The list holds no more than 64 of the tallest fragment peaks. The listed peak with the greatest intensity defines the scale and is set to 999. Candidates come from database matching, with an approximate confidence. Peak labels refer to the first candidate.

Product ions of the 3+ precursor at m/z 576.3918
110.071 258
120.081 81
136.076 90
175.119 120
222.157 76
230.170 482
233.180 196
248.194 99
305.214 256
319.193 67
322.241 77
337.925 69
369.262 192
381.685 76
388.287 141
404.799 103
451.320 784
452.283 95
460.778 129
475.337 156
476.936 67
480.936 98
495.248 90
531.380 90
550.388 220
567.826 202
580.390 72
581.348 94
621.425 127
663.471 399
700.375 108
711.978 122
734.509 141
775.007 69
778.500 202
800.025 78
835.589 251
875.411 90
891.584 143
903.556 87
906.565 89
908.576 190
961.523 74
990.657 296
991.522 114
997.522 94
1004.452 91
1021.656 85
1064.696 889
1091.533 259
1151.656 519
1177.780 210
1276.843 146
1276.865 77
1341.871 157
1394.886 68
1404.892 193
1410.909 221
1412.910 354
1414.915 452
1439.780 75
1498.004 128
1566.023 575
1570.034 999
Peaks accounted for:
1064.696 → b(4)
451.320 → y(1)
663.471 → y(3)
990.657 → y(6)
305.214 → intact tag
550.388 → y(2)
1177.780 → b(5)
778.500 → y(4)
369.262 → b(1)(2+)
475.337 → b(3)(2+)
1276.843 → b(6)
891.584 → y(5)
580.390 → b(5)-H2O(2+)
Ranking:
#1 (tmtpro)-K(tmtpro)VLDIVK(tmtpro) (confidence 50%)
#2 (tmtpro)-K(tmtpro)VIDLVK(tmtpro) (confidence 50%)
The I/L forms fit the peaks equally well.
Neutral mass: 1726.154 Da

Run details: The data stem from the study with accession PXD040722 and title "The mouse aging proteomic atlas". The origin of the sample is Mus musculus. Recorded for this sample: strain: C57BL/6J; genotype: wild type; mixed in run: ages 6, 15, 24 and 30 months. Proteins were subjected to digestion with trypsin. Acquisition was done on Orbitrap Fusion Lumos.